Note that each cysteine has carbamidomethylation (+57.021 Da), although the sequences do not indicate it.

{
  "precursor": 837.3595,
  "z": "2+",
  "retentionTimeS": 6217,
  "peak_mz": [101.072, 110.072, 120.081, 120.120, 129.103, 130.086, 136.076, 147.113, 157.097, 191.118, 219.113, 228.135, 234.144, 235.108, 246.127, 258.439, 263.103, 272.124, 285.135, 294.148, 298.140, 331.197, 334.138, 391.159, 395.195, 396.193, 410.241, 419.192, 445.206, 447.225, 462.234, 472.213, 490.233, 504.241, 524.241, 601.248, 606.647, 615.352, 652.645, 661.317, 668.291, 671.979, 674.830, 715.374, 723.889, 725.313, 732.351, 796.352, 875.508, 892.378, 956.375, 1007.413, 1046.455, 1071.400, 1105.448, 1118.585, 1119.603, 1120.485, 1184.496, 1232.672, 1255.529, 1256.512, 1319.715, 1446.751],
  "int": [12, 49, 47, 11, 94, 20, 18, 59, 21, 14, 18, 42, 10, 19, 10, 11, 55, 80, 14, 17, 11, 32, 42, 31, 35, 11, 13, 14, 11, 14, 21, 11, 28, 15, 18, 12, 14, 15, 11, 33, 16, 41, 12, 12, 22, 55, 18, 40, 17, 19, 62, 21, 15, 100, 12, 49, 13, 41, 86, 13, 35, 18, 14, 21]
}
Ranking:
#1 GVDFALDCAGGSETM(+15.99)K: 0.99
PTMs: oxidation on M15
Chemical formula: C68H108N18O27S2
Error: -1.7 ppm
Protein's organism: Homo sapiens
Stretches of unproven order: G1-V2, G11-S12
Peak annotations:
mz,ion
120.08,Imm-F
129.10,a2
130.09,y1-17
147.11,y1
157.10,b2
191.12,internal FA-28
219.11,internal FA
235.11,internal DF-28
263.10,internal DF
272.12,b3
294.15,y2
331.20,y3-64
334.14,internal DFA
395.20,y3
419.19,b4
447.23,internal DFAL
462.23,a5
472.21,b5-18
490.23,b5
524.24,y4
661.32,y7-64
668.29,y6
725.31,y7
732.35,y8-64
796.35,y8
892.38,y9-64
956.38,y9
1007.41,y10-64
1071.40,y10
1184.50,y11
1255.53,y12

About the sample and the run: Sample origin: Homo sapiens. Conditions of this sample: method: Q Exactive, LC-MS/MS. The experiment used HCD for fragmentation.